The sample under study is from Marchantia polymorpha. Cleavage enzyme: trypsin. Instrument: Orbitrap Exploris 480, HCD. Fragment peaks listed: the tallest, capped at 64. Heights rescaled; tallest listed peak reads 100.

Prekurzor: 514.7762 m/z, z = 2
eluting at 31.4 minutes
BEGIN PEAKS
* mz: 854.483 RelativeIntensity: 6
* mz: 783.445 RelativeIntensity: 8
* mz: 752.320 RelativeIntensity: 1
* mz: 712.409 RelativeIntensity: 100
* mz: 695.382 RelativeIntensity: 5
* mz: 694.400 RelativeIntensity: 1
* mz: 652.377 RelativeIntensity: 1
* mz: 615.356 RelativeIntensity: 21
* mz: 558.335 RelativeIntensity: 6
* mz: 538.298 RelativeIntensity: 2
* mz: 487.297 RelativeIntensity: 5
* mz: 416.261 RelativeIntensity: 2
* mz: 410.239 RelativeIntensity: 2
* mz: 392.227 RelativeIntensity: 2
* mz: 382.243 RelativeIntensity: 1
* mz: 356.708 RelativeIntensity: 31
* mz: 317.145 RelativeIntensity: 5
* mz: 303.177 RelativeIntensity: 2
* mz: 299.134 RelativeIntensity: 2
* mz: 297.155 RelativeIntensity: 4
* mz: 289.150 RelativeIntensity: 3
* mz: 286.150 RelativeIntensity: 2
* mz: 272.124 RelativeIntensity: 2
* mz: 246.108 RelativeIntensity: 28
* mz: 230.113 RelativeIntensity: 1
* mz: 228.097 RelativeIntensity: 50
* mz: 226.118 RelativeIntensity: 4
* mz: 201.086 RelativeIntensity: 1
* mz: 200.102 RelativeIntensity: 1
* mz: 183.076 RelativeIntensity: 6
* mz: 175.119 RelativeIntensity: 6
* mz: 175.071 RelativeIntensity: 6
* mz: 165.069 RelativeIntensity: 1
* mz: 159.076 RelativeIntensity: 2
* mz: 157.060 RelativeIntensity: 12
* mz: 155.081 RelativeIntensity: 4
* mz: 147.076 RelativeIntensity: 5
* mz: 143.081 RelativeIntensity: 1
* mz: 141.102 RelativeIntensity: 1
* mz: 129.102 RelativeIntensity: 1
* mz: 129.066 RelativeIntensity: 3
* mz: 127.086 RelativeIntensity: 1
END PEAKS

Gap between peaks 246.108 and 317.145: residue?
gap=71.037; residue=alanine (A); residue mass=71.037

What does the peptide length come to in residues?
It has 11 residues.

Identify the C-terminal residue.
Arginine, R.

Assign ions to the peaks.
y1+ +R = 175.119; y2+ +Q = 303.177; y3+ +L = 416.261; y4+ +A = 487.297; y5+ +A = 558.335; y6+ +G = 615.356; y7+ +P = 712.409; y7++ = 356.708; y8+ +A = 783.445; y8++ = 392.227; y9+ +A = 854.483; b2+ +SS = 175.071; b3+ +A = 246.108; b4+ +A = 317.145; y2-NH3+ = 286.150; y7-NH3+ = 695.382; b2-H2O+ = 157.060; b3-H2O+ = 228.097; b4-H2O+ = 299.134; a2+ = 147.076; a4+ = 289.150; int(PG-CO) = 127.086; int(GA) = 129.066; int(AA) = 143.081; int(PG) = 155.081; int(SA) = 159.076; int(GAA) = 200.102; int(APG) = 226.118; int(SAA) = 230.113; int(AAPG) = 297.155; int(PGAAL) = 410.239; int(PGAALQ) = 538.298

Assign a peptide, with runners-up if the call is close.
SSAAPGAALQR
Posterior probability: 0.99

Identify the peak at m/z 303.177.
The peak at m/z 303.177 is y2+: the last 2 residues (QR), charge 1+.

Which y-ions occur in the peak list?
y1, y2, y3, y4, y5, y6, y7, y8 and y9.